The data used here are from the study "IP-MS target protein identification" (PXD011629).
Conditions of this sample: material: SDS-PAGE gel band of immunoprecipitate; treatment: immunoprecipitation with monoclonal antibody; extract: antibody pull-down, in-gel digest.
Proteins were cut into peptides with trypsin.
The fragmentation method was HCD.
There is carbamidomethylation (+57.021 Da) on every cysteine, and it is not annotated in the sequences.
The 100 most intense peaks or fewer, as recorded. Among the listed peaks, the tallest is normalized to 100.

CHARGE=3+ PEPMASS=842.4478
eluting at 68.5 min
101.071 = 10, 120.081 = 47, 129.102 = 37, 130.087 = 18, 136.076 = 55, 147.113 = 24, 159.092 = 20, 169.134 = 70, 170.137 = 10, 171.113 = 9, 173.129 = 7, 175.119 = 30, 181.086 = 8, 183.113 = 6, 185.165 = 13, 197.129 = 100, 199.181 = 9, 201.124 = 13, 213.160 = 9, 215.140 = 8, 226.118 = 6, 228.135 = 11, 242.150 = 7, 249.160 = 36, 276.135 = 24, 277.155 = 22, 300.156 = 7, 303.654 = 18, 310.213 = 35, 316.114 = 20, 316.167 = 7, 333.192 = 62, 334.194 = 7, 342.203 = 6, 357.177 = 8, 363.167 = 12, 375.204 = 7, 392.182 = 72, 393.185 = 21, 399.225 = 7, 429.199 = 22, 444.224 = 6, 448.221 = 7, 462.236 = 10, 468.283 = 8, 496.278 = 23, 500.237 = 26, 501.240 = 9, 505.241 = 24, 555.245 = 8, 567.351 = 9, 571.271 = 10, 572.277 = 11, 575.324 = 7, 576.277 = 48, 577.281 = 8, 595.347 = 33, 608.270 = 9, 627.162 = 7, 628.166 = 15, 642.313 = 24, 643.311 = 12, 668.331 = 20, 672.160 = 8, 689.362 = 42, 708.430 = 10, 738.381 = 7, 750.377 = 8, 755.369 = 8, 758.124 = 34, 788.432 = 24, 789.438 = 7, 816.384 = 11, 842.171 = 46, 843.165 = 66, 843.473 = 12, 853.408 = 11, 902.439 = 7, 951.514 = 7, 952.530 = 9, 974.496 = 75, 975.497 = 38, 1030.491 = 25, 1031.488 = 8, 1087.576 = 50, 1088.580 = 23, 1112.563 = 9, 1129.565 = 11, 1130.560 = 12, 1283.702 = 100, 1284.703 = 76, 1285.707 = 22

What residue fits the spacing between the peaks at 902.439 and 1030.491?
Gap 128.052: glutamine (Q), residue mass 128.059.

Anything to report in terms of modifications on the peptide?
Negative.

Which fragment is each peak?
101.071 Imm-Q, 120.081 Imm-F, 129.102 y1-H2O+, 130.087 y1-NH3+, 136.076 Imm-Y, 147.113 y1+, 159.092 Imm-W, 169.134 internal PV-CO, 170.137 internal PV-CO isotope, 171.113 internal LG, 185.165 internal VI-CO, 197.129 internal PV, 213.160 internal VI, 228.135 internal QV, 242.150 internal IAG, 249.160 a2+, 276.135 internal FQ, 277.155 b2+, 300.156 internal LGE, 310.213 internal VIP, 316.167 y2-NH3+, 333.192 y2+, 334.194 y2+ isotope, 342.203 internal EVI, 357.177 internal IAGD, 363.167 internal SFQ, 375.204 internal FQV, 392.182 b3+, 393.185 b3+ isotope, 399.225 internal VLGE, 448.221 y3+, 462.236 internal SFQV, 496.278 internal PVLGE, 505.241 y4+, 555.245 internal YDLY, 576.277 y5+, 577.281 y5+ isotope, 595.347 internal PVLGEV, 668.331 b5+, 689.362 y6+, 755.369 b6+, 788.432 y7+, 789.438 y7+ isotope, 902.439 b7+, 974.496 y9+, 975.497 y9+ isotope, 1030.491 b8+, 1031.488 b8+ isotope, 1087.576 y10+, 1088.580 y10+ isotope, 1129.565 b9+, 1130.560 b9+ isotope, 1283.702 y12+, 1284.703 y12+ isotope, 1285.707 y12+ 2nd isotope

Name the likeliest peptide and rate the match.
LYDLYSFQVIPVLGEVIAGDWK (almost certain, 99%)

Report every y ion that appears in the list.
y1, y2, y3, y4, y5, y6, y7, y9, y10 and y12.

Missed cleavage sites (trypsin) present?
Zero missed sites.

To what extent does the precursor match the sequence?
We calculate m/z 842.4491, so the error is -1.5 ppm.